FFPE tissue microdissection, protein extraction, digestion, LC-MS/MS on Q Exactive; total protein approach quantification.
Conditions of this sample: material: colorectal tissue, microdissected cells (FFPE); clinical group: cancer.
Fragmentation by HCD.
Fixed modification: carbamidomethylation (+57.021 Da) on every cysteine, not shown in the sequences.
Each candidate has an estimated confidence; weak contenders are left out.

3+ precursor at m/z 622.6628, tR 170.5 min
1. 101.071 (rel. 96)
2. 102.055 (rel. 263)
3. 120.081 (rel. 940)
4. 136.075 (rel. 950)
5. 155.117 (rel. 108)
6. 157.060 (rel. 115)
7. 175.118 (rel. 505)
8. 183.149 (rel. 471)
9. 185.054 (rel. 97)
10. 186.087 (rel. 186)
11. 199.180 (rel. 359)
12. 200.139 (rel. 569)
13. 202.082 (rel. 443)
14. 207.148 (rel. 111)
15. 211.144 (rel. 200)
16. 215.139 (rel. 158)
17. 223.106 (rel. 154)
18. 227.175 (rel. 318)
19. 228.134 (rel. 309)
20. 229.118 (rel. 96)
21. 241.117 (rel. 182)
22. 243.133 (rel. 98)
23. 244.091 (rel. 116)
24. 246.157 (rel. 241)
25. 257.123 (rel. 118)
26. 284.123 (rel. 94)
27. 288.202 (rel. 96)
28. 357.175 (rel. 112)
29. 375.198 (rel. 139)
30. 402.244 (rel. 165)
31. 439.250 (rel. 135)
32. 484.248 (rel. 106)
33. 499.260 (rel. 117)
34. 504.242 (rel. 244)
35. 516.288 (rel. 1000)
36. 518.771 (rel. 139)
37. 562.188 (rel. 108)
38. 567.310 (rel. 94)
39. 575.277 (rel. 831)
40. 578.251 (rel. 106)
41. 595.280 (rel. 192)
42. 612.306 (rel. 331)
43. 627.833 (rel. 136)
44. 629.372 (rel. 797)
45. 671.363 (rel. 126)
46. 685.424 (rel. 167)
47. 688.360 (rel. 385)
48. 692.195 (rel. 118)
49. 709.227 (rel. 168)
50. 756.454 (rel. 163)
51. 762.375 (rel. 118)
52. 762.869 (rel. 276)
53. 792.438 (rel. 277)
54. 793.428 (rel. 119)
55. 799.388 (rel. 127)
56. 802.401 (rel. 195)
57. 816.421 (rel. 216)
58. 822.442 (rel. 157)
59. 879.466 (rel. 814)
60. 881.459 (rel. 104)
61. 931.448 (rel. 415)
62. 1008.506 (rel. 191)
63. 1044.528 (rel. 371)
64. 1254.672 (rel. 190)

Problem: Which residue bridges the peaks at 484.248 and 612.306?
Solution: The observed gap, 128.058, agrees with the residue mass of glutamine (Q), 128.059.

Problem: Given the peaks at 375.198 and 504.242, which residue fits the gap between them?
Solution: Measured gap 129.044 versus residue mass 129.043: a match to glutamate (E).

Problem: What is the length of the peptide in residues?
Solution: Length: 17 residues.

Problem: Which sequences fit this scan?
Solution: NIGQAQPIIDQLAEEAR
Confidence: almost certain

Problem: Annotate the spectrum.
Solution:
* 175.118 = y1
* 246.157 = y2
* 375.198 = y3
* 504.242 = y4
* 575.277 = y5
* 688.360 = y6
* 816.421 = y7
* 931.448 = y8
* 1044.528 = y9
* 1254.672 = y11
* 627.833 = y11++
* 228.134 = b2
* 484.248 = b5
* 612.306 = b6
* 822.442 = b8
* 799.388 = y7-NH3
* 595.280 = b6-NH3
* 200.139 = a2
* 257.123 = internal GQA
* 357.175 = internal IDQ
* 439.250 = internal PIID
* 567.310 = internal PIIDQ
* 101.071 = immonium Q
* 102.055 = immonium E

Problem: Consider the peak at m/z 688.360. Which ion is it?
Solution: m/z 688.360 is due to y6, that is, the last 6 residues (LAEEAR), charge 1+.

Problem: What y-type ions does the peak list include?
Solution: y1, y2, y3, y4, y5, y6, y7, y8, y9 and y11.

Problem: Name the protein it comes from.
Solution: Poly(U)-binding-splicing factor PUF60 (PUF60, Q9UHX1), residues 207 to 223.

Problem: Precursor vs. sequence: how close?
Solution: By calculation the m/z is 622.6620, which means an error of +1.2 ppm.